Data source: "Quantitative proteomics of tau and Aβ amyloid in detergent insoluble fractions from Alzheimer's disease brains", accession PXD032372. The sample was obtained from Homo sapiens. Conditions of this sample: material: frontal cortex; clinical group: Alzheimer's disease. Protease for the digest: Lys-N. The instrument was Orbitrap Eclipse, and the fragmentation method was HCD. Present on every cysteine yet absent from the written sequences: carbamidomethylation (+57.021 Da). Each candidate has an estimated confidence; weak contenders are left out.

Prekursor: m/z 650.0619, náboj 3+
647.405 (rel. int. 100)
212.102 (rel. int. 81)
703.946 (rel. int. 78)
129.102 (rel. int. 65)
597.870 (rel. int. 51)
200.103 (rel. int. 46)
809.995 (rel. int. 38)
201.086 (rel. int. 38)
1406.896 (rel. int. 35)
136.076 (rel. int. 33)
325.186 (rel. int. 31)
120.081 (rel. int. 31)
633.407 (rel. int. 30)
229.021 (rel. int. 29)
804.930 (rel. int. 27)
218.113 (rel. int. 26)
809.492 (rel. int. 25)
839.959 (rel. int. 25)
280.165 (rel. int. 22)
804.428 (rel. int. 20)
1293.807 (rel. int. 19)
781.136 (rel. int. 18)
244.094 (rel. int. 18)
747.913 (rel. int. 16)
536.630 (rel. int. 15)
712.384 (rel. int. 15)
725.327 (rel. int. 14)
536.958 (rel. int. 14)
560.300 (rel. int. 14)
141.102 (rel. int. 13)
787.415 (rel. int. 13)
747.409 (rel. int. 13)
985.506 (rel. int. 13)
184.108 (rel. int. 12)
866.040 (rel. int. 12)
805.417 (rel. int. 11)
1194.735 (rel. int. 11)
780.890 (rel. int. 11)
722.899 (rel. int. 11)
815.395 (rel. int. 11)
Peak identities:
200.103: y2-H2O
201.086: y2-NH3
218.113: y2
325.186: int LPN
597.870: b12++
647.405: b13++
703.946: b14++
809.492: b16++
809.995: b16++ isotope
866.040: b17++
1194.735: b12
1293.807: b13
1406.896: b14
Sequences that fit:
  KLLGRVTIAQGGVLPNIQA - 90%
Calculated mass: 1947.1629 Da
Error: +0.5 ppm
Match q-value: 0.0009
Termini: one end was not made by the enzyme